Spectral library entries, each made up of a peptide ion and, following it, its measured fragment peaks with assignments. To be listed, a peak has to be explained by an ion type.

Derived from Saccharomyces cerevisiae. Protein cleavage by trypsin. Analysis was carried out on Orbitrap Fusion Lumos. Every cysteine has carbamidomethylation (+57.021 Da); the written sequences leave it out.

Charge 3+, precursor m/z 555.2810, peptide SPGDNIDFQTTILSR
157.10 13 a2
175.12 8 y1
185.09 12 b2
262.15 12 y2
270.11 20 internal PGD
287.10 8 internal GDN
339.13 15 b4-H2O
357.14 29 b4
375.24 50 y3
384.15 23 internal PGDN
453.17 36 b5-H2O
454.16 45 b5-NH3
471.18 100 b5
488.32 45 y4
497.24 8 internal PGDNI
584.27 17 b6
589.37 51 y5
612.26 10 internal PGDNID
690.41 70 y6
699.29 63 b7
800.46 9 y7-H2O
801.45 9 y7-NH3
818.47 8 y7
846.36 11 b8
974.42 8 b9
Est. probability: 0.99

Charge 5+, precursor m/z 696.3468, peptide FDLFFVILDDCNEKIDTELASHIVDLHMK
229.12 13 internal DL
247.14 8 internal FV
261.16 10 internal LF
263.10 12 b2
267.15 7 internal FF-CO
278.15 25 y2
295.14 13 internal FF
376.19 39 b3
394.21 10 internal FFV
408.23 12 internal LFF
415.21 12 y3
495.26 16 a4
496.77 16 y8++
507.30 8 internal LFFV
523.26 36 b4
528.30 33 y4
540.29 12 y9++
575.81 10 y10++
632.35 10 y11++
642.33 17 a5
670.32 40 b5
741.40 14 a6
742.39 34 y6
747.39 9 y13++
751.71 19 y19+++
769.39 51 b6
790.05 28 y20+++
828.39 100 y21+++
855.48 29 y7
861.45 10 y15++
866.08 95 y22+++
882.48 12 b7
903.78 34 y23+++
925.50 9 y16++
926.00 14 y16++ isotope
992.53 18 y8
1034.98 27 b17-NH3++
1079.57 17 y9
1150.60 15 y10
Est. probability: 0.99

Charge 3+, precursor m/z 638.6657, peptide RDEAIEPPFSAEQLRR
157.11 3 y1-H2O
175.12 19 y1
272.14 9 b2
286.69 10 y4++
357.67 4 b6++
386.73 2 y6++
401.18 6 b3
406.20 6 b7++
430.24 3 y7++
454.73 2 b8++
472.22 8 b4
543.79 2 y9-NH3++
552.30 4 y9++
555.34 3 y4-NH3
557.30 3 a5
568.27 2 b5-NH3
572.36 2 y4
585.30 16 b5
591.82 3 y10-H2O++
592.32 26 y10-NH3++
600.83 89 y10++
632.66 12 precursor-H2O+++
632.99 64 precursor-NH3+++
665.35 3 y11++
684.38 4 y5-NH3
686.35 13 a6
697.32 7 b6-NH3
701.41 2 y5
714.34 100 b6
721.89 3 y12++
755.42 4 y6-NH3
757.41 14 y13++
772.44 2 y6
811.39 3 b7
812.93 2 y14-H2O++
821.93 15 y14++
842.45 11 y7-NH3
859.47 5 y7
861.93 3 b15-NH3++
870.44 22 b15++
879.44 24 y15++
989.52 6 y8-NH3
1006.54 2 y8
1055.51 4 b9
1086.57 11 y9-NH3
1103.59 5 y9
1183.62 4 y10-NH3
1200.65 3 y10
1342.63 5 b12
Est. probability: 0.99